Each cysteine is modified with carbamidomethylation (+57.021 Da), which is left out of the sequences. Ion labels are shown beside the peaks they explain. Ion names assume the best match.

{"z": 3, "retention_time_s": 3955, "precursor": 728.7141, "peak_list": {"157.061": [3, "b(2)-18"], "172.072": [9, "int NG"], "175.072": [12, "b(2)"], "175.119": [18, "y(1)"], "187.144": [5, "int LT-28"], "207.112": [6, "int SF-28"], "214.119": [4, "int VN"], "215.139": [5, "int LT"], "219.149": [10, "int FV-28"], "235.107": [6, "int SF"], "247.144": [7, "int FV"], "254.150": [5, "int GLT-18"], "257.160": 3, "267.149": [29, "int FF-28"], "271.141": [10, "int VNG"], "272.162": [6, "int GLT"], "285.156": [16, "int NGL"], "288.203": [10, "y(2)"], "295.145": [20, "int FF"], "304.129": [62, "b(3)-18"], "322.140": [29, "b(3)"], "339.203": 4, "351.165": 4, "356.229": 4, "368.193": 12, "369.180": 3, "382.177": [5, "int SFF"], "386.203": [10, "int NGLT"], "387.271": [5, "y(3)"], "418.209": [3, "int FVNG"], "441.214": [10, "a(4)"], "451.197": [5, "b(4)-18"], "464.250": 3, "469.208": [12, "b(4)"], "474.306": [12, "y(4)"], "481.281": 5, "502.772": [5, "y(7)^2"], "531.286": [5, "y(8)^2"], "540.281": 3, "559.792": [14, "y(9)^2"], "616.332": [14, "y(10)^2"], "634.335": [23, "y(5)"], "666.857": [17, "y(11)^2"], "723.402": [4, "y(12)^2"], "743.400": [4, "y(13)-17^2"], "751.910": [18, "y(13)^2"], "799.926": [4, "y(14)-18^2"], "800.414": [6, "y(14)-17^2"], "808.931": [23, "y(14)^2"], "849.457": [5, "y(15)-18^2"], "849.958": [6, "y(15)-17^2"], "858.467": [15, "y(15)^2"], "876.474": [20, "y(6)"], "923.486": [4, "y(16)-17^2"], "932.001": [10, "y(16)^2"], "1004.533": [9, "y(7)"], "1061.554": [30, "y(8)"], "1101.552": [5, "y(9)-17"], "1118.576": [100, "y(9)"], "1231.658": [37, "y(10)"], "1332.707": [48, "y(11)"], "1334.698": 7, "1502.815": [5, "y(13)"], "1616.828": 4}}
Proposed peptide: SSFFVNGLTLGGQK[GG]CSVIR (0.99)
Chemical formula: C95H154N28O29S; Theoretical neutral mass: 2183.1157 Da; Precursor mass error: +2.2 ppm; Matched intensity: 94%; Bond coverage: 17 of 18; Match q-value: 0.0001; Precursor neutral mass: 2183.120 Da; Residues the ladder does not order: none

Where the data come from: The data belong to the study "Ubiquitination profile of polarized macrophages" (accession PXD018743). The sample under study is from Mus musculus. Sample conditions: material: macrophages; treatment: interleukin-4; extract: K-ε-GG ubiquitin remnant peptide enrichment. The sample was digested using trypsin. Peptides were fragmented with HCD and the spectra were recorded on Q Exactive.